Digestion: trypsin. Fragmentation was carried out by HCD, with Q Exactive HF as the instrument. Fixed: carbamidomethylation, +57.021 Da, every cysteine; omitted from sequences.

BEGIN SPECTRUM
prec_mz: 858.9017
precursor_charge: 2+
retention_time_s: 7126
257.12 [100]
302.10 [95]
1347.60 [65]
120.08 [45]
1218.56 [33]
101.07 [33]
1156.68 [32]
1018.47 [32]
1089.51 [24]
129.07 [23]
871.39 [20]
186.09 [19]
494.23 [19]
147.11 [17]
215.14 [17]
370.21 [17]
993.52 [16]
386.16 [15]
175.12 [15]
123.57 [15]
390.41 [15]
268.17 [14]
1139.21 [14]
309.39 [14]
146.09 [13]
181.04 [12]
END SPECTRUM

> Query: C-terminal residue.
K (lysine).

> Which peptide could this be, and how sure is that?
AGQLEEAFMFVESMK
Estimated probability: 0.99

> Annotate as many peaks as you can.
101.07: a_2, 120.08: imm(F), 129.07: b_2, 147.11: y_1, 186.09: int GQ, 257.12: b_3, 370.21: b_4, 494.23: y_4, 871.39: y_7, 1018.47: y_8, 1089.51: y_9, 1218.56: y_10, 1347.60: y_11

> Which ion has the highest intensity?
m/z 257.12 represents b_3, namely the first 3 residues (AGQ), charge 1+.

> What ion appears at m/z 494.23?
m/z 494.23 is labelled y_4, which refers to the last 4 residues (ESMK), charge 1+.